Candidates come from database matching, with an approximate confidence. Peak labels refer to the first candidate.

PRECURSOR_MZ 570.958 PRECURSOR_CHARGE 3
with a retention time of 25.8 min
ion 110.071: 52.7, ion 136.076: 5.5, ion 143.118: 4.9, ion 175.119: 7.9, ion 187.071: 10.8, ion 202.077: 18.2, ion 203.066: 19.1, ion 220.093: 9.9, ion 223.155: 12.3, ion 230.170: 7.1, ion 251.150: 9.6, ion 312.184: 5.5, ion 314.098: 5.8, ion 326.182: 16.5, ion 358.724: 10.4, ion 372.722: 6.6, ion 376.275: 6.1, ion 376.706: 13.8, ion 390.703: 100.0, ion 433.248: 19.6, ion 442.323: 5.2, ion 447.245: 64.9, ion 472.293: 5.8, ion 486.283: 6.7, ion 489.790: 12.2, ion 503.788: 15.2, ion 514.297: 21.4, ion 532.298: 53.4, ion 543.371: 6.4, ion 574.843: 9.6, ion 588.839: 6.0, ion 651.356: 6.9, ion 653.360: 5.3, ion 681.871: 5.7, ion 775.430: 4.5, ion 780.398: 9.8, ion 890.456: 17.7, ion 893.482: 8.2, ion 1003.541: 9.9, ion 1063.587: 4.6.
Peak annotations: b4^2 (390.703) | b5^2 (447.245) | b7^2 (532.298) | immonium H (110.071) | b2 (514.297) | y2-17 (203.066) | b3^2 (326.182) | b6^2 (503.788) | internal EG (187.071) | y2 (220.093) | b4 (780.398) | b5 (893.482) | cleaved tag (230.170) | b3 (651.356) | b8^2 (588.839) | b10^2 (681.871) | b9^2 (653.360) | b7 (1063.587)
Assignment: [+229.1629]-FHHELIGIEGENS
Chance of being right: 0.99
Intensity explained: 67% | Backbone bonds with an ion: 10 of 12 | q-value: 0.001 | Termini: one end was not made by the enzyme | Residues whose order the peaks leave open: F1-H2, N12-S13

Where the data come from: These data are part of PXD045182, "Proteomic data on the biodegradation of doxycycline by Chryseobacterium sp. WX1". The specimen is from Chryseobacterium sp. P567. The sample: strain: WX1; material: cells; time: 24 h; medium: doxycycline degradation medium. Protease for the digest: trypsin. The fragmentation method was HCD, and the measurements were made on Orbitrap Exploris 480.